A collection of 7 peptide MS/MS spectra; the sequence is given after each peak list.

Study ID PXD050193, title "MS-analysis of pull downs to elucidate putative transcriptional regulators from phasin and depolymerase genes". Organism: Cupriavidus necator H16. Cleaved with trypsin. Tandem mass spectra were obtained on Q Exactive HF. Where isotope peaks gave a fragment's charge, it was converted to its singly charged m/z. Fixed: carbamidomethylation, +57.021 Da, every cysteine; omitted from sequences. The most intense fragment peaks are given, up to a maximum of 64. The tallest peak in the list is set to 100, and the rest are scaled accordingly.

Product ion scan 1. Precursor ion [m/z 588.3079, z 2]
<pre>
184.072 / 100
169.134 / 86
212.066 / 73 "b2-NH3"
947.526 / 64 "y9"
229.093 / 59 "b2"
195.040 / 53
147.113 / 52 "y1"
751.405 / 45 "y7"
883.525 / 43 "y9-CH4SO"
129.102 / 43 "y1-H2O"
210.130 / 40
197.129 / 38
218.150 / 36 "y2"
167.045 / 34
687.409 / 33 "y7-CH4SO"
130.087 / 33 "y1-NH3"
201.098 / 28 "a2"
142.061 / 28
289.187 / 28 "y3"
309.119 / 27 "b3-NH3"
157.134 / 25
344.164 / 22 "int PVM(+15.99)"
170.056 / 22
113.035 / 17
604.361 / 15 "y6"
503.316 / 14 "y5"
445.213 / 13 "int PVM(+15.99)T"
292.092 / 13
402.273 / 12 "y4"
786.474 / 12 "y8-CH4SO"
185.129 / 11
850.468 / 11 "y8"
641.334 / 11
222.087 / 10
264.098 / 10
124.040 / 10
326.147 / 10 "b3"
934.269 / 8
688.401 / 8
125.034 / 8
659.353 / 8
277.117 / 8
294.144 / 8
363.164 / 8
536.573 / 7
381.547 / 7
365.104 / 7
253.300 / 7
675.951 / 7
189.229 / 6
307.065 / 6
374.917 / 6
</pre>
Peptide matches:
* NNPVM(+15.99)TTIAAK (prob. 0.99)
Modified residues: oxidation on M5
Error: -0.3 ppm
Order not shown by the fragments: none

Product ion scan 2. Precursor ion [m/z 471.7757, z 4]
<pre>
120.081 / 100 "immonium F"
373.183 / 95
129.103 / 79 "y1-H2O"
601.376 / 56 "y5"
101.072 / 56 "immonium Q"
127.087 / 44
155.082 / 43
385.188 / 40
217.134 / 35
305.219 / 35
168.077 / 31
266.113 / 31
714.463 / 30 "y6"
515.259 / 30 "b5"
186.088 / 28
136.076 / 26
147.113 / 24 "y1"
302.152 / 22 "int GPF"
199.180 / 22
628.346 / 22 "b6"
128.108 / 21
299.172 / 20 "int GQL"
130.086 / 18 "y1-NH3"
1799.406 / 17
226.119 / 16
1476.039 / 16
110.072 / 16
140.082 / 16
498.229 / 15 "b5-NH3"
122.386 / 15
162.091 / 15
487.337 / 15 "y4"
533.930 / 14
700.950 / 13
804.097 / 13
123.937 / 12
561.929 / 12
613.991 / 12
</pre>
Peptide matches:
* SNKGQLLQGPFLNALRK (prob. 0.90)
Modified residues: none
Error: -0.2 ppm
Order not shown by the fragments: S1-Q5, L7-F11, A14-R16

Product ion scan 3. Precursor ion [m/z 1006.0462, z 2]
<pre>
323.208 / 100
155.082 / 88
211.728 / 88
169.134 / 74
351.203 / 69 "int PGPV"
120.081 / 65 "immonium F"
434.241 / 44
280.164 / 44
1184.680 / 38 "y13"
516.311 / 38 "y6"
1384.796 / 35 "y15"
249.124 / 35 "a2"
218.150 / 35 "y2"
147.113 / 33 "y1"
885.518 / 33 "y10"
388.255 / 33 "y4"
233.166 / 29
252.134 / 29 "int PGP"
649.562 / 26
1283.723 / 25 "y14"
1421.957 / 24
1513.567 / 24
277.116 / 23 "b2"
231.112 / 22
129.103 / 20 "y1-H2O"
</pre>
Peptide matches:
* EFPGPVTVAEVAQGIGAGLAK (prob. 0.90)
Modified residues: none
Error: -0.4 ppm
Order not shown by the fragments: E1-F2, P3-V6, A9-V11, A12-I15, G16-A17, G18-L19

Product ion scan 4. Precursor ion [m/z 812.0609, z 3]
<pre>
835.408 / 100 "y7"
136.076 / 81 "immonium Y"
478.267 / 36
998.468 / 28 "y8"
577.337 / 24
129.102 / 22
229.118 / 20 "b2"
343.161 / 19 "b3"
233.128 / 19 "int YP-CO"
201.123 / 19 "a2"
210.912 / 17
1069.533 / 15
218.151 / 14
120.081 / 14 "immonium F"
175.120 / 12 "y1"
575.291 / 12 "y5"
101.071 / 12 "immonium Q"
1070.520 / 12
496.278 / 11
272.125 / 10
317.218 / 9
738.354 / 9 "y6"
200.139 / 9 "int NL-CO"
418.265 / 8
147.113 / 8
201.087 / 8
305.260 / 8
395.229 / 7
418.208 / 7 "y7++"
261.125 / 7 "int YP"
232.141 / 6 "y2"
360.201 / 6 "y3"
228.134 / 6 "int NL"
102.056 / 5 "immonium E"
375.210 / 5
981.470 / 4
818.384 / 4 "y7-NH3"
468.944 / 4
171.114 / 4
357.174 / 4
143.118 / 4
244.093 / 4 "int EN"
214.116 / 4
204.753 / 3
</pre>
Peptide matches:
* VENLFDKDYQLAYPYNTQGR (prob. 0.90)
Modified residues: none
Error: +0.3 ppm
Order not shown by the fragments: V1-E2, L4-A12, N16-T17

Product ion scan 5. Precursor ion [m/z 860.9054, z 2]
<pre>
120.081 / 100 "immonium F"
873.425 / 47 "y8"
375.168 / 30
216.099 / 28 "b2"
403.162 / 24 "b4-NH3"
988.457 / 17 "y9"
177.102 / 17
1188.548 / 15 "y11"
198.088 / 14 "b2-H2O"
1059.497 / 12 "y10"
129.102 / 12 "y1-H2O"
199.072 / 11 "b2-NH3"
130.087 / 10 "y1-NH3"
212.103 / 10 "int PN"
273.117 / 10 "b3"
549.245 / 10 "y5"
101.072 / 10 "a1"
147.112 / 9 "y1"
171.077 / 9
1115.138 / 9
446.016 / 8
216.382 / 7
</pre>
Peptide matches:
* QSGFIEADPNLSDAEK (prob. 0.99)
Modified residues: none
Error: +0.6 ppm
Order not shown by the fragments: Q1-S2, F4-I5, P9-L11, S12-E15

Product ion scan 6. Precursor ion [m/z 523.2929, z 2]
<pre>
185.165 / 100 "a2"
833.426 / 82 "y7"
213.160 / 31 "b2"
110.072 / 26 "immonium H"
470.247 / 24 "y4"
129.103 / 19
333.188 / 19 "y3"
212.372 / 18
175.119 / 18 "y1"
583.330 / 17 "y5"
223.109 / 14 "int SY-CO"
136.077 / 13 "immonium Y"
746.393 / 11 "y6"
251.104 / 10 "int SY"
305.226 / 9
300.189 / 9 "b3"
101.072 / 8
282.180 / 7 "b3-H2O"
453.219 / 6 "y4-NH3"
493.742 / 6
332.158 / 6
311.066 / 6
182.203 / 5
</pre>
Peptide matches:
* LVSYLHGTR (prob. 0.99)
Modified residues: none
Error: -0.4 ppm
Order not shown by the fragments: L1-V2, G7-T8

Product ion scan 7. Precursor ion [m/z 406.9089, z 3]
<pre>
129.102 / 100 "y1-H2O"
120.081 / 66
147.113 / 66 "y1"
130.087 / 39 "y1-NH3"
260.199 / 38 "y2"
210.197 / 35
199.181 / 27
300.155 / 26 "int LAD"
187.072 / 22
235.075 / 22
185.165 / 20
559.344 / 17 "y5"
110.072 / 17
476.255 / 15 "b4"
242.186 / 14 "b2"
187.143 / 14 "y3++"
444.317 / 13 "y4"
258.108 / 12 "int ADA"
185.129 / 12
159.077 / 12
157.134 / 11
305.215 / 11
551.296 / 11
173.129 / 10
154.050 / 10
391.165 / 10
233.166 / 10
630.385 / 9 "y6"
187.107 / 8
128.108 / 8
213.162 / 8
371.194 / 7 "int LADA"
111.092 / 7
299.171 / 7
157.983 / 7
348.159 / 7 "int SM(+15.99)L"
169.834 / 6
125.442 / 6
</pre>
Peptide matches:
* LKSM(+15.99)LADALLK (prob. 0.99)
Modified residues: oxidation on M4
Error: -0.4 ppm
Order not shown by the fragments: L1-K2, S3-M4